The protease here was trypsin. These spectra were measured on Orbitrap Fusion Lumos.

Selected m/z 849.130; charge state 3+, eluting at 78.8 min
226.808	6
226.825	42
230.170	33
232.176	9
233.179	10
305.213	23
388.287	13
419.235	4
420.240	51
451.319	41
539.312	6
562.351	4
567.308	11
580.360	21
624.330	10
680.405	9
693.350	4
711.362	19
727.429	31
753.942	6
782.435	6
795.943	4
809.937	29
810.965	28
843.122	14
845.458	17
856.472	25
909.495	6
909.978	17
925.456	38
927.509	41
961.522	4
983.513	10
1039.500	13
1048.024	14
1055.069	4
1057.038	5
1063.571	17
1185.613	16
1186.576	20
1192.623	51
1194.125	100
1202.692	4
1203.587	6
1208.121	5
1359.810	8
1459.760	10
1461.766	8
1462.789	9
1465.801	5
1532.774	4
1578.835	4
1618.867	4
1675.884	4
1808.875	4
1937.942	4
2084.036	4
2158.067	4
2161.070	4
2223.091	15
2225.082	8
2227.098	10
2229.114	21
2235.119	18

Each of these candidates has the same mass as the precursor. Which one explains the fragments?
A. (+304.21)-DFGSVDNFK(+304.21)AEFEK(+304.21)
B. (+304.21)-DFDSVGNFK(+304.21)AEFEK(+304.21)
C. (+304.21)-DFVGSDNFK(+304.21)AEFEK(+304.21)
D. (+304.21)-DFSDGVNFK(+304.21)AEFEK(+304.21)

Candidate A.

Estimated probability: 0.99
Peak labels: 451.319 = y1, 580.360 = y2, 727.429 = y3, 856.472 = y4, 927.509 = y5, 1359.810 = y6, 680.405 = y6^2, 753.942 = y7^2, 810.965 = y8^2, 961.522 = y11^2, 1063.571 = y13^2, 420.240 = b1, 567.308 = b2, 624.330 = b3, 711.362 = b4, 925.456 = b6, 1039.500 = b7, 1186.576 = b8, 1618.867 = b9, 809.937 = b9^2, 845.458 = b10^2, 909.978 = b11^2, 983.513 = b12^2, 1048.024 = b13^2, 562.351 = y2-H2O, 909.495 = y5-H2O, 693.350 = b4-H2O, 539.312 = a2, 843.122 = parent-H2O^3, 305.213 = intact tag